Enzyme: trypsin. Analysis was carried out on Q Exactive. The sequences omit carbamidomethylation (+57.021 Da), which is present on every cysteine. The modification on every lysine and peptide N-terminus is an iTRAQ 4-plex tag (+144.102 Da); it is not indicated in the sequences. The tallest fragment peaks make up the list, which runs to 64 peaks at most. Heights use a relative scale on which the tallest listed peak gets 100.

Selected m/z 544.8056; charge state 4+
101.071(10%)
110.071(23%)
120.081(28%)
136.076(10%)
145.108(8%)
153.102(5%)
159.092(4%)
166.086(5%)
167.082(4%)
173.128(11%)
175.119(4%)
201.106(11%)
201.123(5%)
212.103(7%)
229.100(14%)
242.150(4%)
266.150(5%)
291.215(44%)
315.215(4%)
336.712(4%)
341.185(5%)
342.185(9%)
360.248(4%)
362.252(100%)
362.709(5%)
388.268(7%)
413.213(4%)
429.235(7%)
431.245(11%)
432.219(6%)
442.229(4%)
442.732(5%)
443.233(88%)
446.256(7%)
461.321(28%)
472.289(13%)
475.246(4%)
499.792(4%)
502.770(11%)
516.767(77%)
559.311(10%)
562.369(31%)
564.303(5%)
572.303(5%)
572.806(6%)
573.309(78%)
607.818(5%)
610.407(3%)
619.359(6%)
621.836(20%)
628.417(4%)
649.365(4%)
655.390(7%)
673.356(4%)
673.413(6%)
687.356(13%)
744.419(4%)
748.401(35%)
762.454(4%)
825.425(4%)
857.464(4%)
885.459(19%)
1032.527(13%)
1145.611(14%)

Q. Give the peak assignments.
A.
mz,ion
101.071,immonium Q
110.071,immonium H
120.081,immonium F
145.108,intact tag
173.128,internal TV-CO
201.106,internal PM-CO
201.123,internal TV
229.100,internal PM
242.150,internal LQ
291.215,y1
336.712,y5-H2O++
342.185,internal LPM
362.252,y2
443.233,b6++
461.321,y3
472.289,b3
516.767,b7++
562.369,y4
564.303,b8-H2O++
573.309,b8++
619.359,b4
621.836,b9++
687.356,b10++
748.401,b5
857.464,a6
885.459,b6
1032.527,b7
1145.611,b8

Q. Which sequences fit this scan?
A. VLDFEHFLPMLQTVAK
Probability: 0.99